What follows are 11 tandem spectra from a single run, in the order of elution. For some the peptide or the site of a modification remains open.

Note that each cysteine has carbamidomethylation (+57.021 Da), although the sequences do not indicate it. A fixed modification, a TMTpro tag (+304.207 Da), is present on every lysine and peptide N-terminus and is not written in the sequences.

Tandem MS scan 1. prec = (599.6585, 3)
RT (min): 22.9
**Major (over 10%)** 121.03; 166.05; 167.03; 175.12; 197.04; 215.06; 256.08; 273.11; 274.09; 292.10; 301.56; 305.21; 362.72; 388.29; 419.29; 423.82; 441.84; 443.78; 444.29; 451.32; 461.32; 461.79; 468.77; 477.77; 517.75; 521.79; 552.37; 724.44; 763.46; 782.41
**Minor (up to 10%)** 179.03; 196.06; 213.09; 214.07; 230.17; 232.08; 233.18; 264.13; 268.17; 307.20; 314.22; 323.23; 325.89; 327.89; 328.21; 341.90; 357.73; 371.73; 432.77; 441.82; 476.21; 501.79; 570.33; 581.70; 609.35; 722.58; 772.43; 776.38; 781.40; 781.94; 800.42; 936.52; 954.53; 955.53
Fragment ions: 451.32 [y1 +K], 552.37 [y2 +T], 763.46 [y4 +PN], 461.32 [b1 +R], 328.21 [b3++ +PP], 517.75 [b6++ +S(+79.97)PD], 724.44 [b4-H3PO4], 362.72 [b4-H3PO4++], 936.52 [b6-H3PO4], 468.77 [b6-H3PO4++], 305.21 [cleaved tag]
Assignment: RPPS(+79.97)PDPNTK
Match probability: 99%
Elemental formula: C63[13C]14H128N17[15N]4O25P
From protein: Spectrin beta chain, non-erythrocytic 1 (Sptbn1, Q62261)

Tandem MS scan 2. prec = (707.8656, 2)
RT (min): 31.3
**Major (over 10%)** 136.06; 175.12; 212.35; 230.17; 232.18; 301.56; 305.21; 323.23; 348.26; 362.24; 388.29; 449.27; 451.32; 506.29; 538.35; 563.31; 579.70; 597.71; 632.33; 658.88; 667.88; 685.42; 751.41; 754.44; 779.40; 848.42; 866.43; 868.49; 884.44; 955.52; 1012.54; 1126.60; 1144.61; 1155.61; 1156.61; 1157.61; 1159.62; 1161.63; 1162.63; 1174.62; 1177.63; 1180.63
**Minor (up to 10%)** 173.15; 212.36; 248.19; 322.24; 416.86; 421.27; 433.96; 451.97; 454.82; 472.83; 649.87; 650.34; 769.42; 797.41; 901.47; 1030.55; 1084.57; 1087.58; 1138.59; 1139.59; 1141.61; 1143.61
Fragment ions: 451.32 [y1 +K], 538.35 [y2 +S], 685.42 [y3 +F], 362.24 [b1 +G], 449.27 [b2 +S], 506.29 [b3 +G], 563.31 [b4 +G], 754.44 [y4-H3PO4], 868.49 [y6-H3PO4], 955.52 [y7-H3PO4], 632.33 [b5-H3PO4], 779.40 [b6-H3PO4], 866.43 [b7-H3PO4], 421.27 [a2], 658.88 [precursor-H3PO4++], 305.21 [cleaved tag]
Assignment: GSGGS(+79.97)FSK
Match probability: 95%
Elemental formula: C46[13C]14H98N11[15N]4O21P
From protein: Secretory carrier-associated membrane protein 5 (Scamp5, Q9JKD3)

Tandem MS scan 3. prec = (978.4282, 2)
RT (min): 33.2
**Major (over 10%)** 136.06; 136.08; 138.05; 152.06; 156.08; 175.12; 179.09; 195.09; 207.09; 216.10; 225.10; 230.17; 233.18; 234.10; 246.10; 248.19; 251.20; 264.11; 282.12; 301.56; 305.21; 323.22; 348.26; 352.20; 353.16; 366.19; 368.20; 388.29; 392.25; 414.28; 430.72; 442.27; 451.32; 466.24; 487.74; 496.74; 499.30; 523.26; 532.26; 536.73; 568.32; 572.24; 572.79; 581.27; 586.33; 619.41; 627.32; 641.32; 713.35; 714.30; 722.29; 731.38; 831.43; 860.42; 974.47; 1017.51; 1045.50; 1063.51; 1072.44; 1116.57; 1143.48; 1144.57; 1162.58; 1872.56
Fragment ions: 714.30 [y7], 442.27 [b1 +H], 499.30 [b2 +G], 1072.44 [b6], 1143.48 [b7 +A], 572.24 [b7++], 568.32 [b3-H3PO4], 731.38 [b4-H3PO4], 860.42 [b5-H3PO4], 974.47 [b6-H3PO4], 1045.50 [b7-H3PO4], 523.26 [b7-H3PO4++], 1144.57 [b8-H3PO4], 572.79 [b8-H3PO4++], 641.32 [b9-H3PO4++], 713.35 [b11-H3PO4++], 414.28 [a1], 216.10 [int SGA], 264.11 [int HSG-H2O], 282.12 [int HSG], 353.16 [int HSGA], 136.08 [imm Y], 305.21 [cleaved tag]
Assignment: HGS(+79.97)YENAVHSGALDD
Match probability: 99%
Elemental formula: C73[13C]7H120N21[15N]2O32P
From protein: T-complex protein 1 subunit alpha (Tcp1, P11983)

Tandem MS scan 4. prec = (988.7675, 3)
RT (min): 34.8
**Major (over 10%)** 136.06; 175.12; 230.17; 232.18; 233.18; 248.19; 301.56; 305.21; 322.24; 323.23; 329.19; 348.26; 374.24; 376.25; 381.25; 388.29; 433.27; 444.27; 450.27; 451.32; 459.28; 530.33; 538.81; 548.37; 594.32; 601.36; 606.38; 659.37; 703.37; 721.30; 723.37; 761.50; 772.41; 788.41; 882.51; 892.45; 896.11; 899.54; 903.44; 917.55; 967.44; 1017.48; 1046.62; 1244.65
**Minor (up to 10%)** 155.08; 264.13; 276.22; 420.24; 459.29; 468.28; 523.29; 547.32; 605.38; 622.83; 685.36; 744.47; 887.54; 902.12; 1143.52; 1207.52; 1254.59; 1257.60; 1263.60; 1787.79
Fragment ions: 451.32 [y1 +K], 761.50 [y4 +PGR], 381.25 [y4++], 376.25 [b1 +A], 523.29 [b2 +M(+15.99)], 594.32 [b3 +A], 723.37 [b4 +E], 967.44 [b6 +ED], 744.47 [y4-NH3], 917.55 [y6-H3PO4], 459.28 [y6-H3PO4++], 459.29 [b2-CH4SO], 530.33 [b3-CH4SO], 659.37 [b4-CH4SO], 788.41 [b5-CH4SO], 903.44 [b6-CH4SO], 1017.48 [b7-CH4SO], 1207.52 [b9-H3PO4], 348.26 [a1], 305.21 [cleaved tag]
Assignment: AM(+15.99)AEEDNGS(+79.97)IGEETDSS(+79.97)PGRK
Match probability: 45%
Lower-ranked matches: AM(+15.99)AEEDNGSIGEET(+79.97)DSS(+79.97)PGRK 30%; AM(+15.99)AEEDNGS(+79.97)IGEETDS(+79.97)SPGRK 10%
From protein: Stromal interaction molecule 1 (Stim1, P70302)

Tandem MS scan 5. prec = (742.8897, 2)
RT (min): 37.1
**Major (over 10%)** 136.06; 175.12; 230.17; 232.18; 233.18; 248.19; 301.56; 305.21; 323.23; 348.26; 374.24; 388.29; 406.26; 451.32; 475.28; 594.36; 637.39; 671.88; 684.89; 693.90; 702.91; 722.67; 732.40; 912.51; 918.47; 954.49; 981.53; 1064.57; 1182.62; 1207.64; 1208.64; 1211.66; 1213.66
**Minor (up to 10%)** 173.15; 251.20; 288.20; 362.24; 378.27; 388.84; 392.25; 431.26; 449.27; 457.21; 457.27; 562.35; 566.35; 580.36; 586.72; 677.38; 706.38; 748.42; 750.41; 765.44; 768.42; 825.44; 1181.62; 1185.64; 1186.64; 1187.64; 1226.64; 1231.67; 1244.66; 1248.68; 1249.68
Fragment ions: 451.32 [y1 +K], 580.36 [y2 +E], 637.39 [y3 +G], 765.44 [y4 +Q], 912.51 [y5 +F], 406.26 [b1 +T], 562.35 [y2-H2O], 748.42 [y4-NH3], 981.53 [y6-H3PO4], 475.28 [b2-H3PO4], 750.41 [b4-H3PO4], 378.27 [a1], 693.90 [precursor-H3PO4++], 305.21 [cleaved tag]
Assignment: TS(+79.97)FQGEK
Match probability: 99%
Elemental formula: C50[13C]14H104N11[15N]4O22P
From protein: Transmembrane protein 179 (Tmem179, Q8BHH9)

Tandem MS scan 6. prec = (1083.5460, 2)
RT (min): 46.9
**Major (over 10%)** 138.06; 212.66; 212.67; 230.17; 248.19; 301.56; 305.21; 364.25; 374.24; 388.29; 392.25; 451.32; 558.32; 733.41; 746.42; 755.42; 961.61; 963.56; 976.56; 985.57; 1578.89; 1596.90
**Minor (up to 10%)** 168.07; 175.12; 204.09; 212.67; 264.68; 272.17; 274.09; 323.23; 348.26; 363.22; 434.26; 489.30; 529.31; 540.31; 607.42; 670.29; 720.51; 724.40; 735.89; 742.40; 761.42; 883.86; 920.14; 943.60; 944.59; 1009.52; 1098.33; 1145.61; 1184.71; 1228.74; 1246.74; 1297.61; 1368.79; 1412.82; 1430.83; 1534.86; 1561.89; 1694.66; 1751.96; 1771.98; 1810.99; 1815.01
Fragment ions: 451.32 [y1 +K], 607.42 [y2 +R], 720.51 [y3 +L], 961.61 [y6 +PGS], 392.25 [b1 +S], 489.30 [b2 +P], 943.60 [y6-H2O], 944.59 [y6-NH3], 1228.74 [y9-H3PO4], 1412.82 [y11-H3PO4], 558.32 [b3-H3PO4], 742.40 [b5-H3PO4], 364.25 [a1], 305.21 [cleaved tag]
Assignment: SPS(+79.97)PSPTS(+79.97)PGSLRK
Match probability: 75%
Lower-ranked matches: SPS(+79.97)PS(+79.97)PTSPGSLRK 15%
From protein: Serine/threonine-protein kinase DCLK1 (Dclk1, Q9JLM8)

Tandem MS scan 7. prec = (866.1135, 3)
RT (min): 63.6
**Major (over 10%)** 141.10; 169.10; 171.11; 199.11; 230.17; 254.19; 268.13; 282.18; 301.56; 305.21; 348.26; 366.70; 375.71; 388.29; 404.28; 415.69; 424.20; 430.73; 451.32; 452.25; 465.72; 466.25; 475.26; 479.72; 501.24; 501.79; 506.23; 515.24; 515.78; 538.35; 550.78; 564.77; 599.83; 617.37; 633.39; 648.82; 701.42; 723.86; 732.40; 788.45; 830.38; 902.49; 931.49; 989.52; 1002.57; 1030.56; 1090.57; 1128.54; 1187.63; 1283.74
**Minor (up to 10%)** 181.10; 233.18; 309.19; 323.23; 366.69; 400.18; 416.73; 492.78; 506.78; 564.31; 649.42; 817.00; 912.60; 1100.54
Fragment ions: 451.32 [y1 +K], 538.35 [y2 +S], 701.42 [y3 +Y], 788.45 [y4 +S], 902.49 [y5 +N], 989.52 [y6 +S], 1090.57 [y7 +T], 1187.63 [y8 +P], 830.38 [b4], 415.69 [b4++], 479.72 [b5++ +Q], 515.24 [b6++ +A], 1128.54 [b7 +V], 564.77 [b7++], 648.82 [b9++ +PA], 617.37 [b3-H3PO4], 309.19 [b3-H3PO4++], 732.40 [b4-H3PO4], 366.70 [b4-H3PO4++], 430.73 [b5-H3PO4++], 931.49 [b6-H3PO4], 466.25 [b6-H3PO4++], 506.23 [b6-H2O++], 1030.56 [b7-H3PO4], 515.78 [b7-H3PO4++], 564.31 [b8-H3PO4++], 599.83 [b9-H3PO4++], 1100.54 [a7], 141.10 [int PA-CO], 169.10 [int PA], 171.11 [int AV], 181.10 [int PT-H2O], 199.11 [int PT], 282.18 [int PAI], 400.18 [int PTSN], 305.21 [cleaved tag]
Assignment: RS(+79.97)SDQAVPAIPTSNSYSK
Match probability: 55%
Lower-ranked matches: RSS(+79.97)DQAVPAIPTSNSYSK 45%
From protein: Serine/threonine-protein kinase MARK2 (Mark2, Q05512)

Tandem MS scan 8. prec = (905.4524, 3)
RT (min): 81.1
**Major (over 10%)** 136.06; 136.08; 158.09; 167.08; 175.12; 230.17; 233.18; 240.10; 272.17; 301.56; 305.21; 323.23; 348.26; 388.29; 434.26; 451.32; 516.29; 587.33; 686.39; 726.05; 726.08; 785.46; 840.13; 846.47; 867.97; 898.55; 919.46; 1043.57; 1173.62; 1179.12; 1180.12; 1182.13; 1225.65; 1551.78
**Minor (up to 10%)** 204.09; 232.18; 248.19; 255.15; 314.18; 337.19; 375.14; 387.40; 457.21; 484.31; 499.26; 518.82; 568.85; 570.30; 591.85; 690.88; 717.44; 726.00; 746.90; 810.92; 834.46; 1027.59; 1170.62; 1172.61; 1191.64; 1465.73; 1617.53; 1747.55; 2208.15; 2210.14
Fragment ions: 175.12 [y1 +R], 516.29 [y6], 587.33 [y7 +A], 686.39 [y8 +V], 785.46 [y9 +V], 898.55 [y10 +L], 1027.59 [y11 +E], 434.26 [b1 +E], 484.31 [b3++ +TK], 158.09 [y1-NH3], 499.26 [y6-NH3], 570.30 [y7-NH3], 1225.65 [y13-H3PO4], 518.82 [b4-H3PO4++], 305.21 [cleaved tag]
Assignment: ETKS(+79.97)QES(+79.97)EELVVAGGGGLR
Match probability: 95%
Elemental formula: C96[13C]14H188N26[15N]4O44P2
From protein: Protein piccolo (Pclo, Q9QYX7)

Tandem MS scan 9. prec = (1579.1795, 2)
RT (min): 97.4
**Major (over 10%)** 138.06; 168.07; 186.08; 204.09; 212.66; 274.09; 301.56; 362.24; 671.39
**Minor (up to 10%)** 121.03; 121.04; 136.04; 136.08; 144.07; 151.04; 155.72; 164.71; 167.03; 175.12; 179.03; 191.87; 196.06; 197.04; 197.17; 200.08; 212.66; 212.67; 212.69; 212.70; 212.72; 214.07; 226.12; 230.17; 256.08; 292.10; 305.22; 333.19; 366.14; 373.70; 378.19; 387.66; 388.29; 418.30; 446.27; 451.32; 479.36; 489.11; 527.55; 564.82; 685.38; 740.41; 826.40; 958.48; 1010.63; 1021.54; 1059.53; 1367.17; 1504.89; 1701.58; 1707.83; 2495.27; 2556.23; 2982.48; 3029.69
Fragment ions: 175.12 [y1 +R], 333.19 [y3 +SA], 446.27 [y4 +L], 671.39 [y6 +PQ], 362.24 [b1 +G], 685.38 [b4 +PPE], 958.48 [b7 +GSE], 1059.53 [b8 +T], 740.41 [y7-H3PO4], 136.08 [imm Y], 305.22 [cleaved tag]
Assignment: GPPEGSETM(+15.99)PYIDES(+79.97)PTMS(+79.97)PQLSAR
Match probability: 70%
Lower-ranked matches: GPPEGSETM(+15.99)PY(+79.97)IDESPTMS(+79.97)PQLSAR 10%; GPPEGSETM(+15.99)PYIDESPT(+79.97)MS(+79.97)PQLSAR 5%
From protein: Active breakpoint cluster region-related protein (Abr, Q5SSL4)

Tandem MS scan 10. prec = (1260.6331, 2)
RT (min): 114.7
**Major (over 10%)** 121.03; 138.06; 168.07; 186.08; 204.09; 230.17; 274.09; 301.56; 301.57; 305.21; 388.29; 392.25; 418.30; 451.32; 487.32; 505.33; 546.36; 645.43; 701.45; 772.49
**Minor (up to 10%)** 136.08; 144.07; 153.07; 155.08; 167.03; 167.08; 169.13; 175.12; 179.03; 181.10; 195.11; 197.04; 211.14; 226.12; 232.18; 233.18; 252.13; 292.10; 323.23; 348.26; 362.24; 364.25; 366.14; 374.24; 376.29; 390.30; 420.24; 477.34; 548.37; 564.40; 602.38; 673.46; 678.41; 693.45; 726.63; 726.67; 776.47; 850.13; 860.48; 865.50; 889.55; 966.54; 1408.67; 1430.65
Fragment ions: 451.32 [y1 +K], 564.40 [y2 +L], 693.45 [y3 +E], 865.50 [y5 +GD], 966.54 [y6 +T], 392.25 [b1 +S], 505.33 [b2 +L], 602.38 [b3 +P], 701.45 [b4 +V], 772.49 [b5 +A], 1408.67 [y10-H3PO4], 487.32 [b2-H2O], 364.25 [a1], 477.34 [a2], 673.46 [a4], 305.21 [cleaved tag]
Assignment: SLPVALES(+79.97)DEETGDELK
Match probability: 98%
Elemental formula: C93[13C]14H177N20[15N]4O42P
From protein: Junctophilin-3 (Jph3, Q9ET77)

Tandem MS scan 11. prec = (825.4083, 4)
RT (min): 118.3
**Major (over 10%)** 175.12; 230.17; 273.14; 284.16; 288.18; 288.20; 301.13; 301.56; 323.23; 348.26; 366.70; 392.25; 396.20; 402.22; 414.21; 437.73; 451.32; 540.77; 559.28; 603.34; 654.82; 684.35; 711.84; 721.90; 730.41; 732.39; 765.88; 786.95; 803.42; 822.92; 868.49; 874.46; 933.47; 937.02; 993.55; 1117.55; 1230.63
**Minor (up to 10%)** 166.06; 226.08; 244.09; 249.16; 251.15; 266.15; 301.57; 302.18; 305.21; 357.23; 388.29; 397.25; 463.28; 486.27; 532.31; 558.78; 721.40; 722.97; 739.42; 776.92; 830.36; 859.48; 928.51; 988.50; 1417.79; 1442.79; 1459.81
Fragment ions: 175.12 [y1 +R], 288.20 [y2 +L], 392.25 [b1 +S], 463.28 [b2 +A], 830.36 [b5 +S(+79.97)AE], 357.23 [y3-H3PO4], 486.27 [y4-H3PO4], 1459.81 [y14-H3PO4], 730.41 [y14-H3PO4++], 786.95 [y15-H3PO4++], 868.49 [y16-H3PO4++], 937.02 [y17-H3PO4++], 993.55 [y18-H3PO4++], 532.31 [b3-H3PO4], 603.34 [b4-H3PO4], 732.39 [b5-H3PO4], 803.42 [b6-H3PO4], 874.46 [b7-H3PO4], 988.50 [b8-H3PO4], 1117.55 [b9-H3PO4], 1230.63 [b10-H3PO4], 684.35 [b11-H3PO4++], 765.88 [b12-H3PO4++], 226.08 [int NE-H2O], 244.09 [int NE], 251.15 [int IH], 266.15 [int PSV-H2O], 273.14 [int HY-CO], 284.16 [int PSV], 301.13 [int HY], 397.25 [int IPSV], 414.21 [int IHY], 305.21 [cleaved tag]
Assignment: SAS(+79.97)AEAANEIHYIPSVLIGGHGRES(+79.97)LR
Match probability: 95%
Elemental formula: C130[13C]7H223N39[15N]2O49P2
From protein: Astrotactin-1 (Astn1, Q61137)

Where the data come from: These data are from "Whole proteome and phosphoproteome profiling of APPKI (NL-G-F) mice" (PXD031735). The sample under study is from Mus musculus. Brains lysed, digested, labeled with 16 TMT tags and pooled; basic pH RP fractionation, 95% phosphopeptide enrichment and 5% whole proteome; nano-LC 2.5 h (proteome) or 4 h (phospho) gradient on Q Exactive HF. Sample conditions: material: brain. Digestion enzyme: trypsin. Spectra from Q Exactive HF, fragmentation method HCD.